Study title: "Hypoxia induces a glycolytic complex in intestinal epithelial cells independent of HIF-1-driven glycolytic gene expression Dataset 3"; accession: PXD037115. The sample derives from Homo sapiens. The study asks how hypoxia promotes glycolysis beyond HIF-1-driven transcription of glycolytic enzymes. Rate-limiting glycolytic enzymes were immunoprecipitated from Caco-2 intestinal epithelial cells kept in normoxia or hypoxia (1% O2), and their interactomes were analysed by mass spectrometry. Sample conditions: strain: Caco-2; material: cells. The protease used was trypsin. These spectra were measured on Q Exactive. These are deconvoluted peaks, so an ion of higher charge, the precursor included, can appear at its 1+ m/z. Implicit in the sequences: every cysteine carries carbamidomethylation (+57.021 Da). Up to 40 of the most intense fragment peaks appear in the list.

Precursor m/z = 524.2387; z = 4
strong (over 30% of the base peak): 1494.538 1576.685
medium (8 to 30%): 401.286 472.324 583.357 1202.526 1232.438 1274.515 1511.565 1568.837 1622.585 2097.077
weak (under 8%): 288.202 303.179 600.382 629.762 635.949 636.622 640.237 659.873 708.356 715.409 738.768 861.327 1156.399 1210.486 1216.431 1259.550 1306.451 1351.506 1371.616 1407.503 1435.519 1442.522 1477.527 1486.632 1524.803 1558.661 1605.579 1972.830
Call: STNGDTFLGGEDFDQALLR, carrying a potassium ion in place of a proton (+37.956 Da) at an undetermined site
How sure: 40%
Runners-up: none
Peak assignments: 288.202 (y2) | 401.286 (y3) | 472.324 (y4) | 583.357 (y5-NH3) | 600.382 (y5) | 715.409 (y6) | 1232.438 (b12) | 1371.616 (y12) | 1494.538 (b14) | 1605.579 (b15-NH3) | 1622.585 (b15)